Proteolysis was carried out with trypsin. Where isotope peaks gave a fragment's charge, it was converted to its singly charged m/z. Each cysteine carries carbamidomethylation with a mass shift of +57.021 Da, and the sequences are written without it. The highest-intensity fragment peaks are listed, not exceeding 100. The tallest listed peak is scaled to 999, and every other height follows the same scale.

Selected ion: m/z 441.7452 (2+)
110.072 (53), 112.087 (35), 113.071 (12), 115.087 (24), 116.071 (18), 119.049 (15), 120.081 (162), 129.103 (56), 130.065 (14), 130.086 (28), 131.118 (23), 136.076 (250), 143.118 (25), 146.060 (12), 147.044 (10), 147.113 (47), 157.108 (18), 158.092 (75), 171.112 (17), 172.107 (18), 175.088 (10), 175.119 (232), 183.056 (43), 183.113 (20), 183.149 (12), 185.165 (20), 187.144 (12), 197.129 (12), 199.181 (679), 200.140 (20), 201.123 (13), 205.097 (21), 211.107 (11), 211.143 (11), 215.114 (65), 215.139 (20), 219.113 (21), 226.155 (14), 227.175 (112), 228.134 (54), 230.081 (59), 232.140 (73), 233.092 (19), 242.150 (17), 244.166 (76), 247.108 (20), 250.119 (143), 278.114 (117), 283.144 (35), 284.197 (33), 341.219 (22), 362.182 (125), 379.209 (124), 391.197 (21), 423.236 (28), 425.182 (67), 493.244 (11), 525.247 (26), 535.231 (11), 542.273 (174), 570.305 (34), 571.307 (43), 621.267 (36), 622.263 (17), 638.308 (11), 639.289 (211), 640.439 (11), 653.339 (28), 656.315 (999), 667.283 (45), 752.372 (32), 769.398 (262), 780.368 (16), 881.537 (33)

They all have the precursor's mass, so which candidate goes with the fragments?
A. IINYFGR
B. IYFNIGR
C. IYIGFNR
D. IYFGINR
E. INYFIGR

Best fit: A
Ion matches (b and y): 8 for A, 3 for B, 3 for C, 2 for D and 5 for E.

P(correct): 99%
Ion assignments:
112.087: immonium R-NH3
120.081: immonium F
136.076: immonium Y
157.108: y1-H2O
158.092: y1-NH3
175.119: y1
199.181: a2
200.140: int IN-CO
205.097: int FG
215.114: y2-NH3
227.175: b2
228.134: int IN
232.140: y2
250.119: int NY-CO
278.114: int NY
341.219: b3
362.182: y3-NH3
379.209: y3
391.197: int INY
425.182: int NYF
525.247: y4-NH3
542.273: y4
639.289: y5-NH3
656.315: y5
752.372: y6-NH3
769.398: y6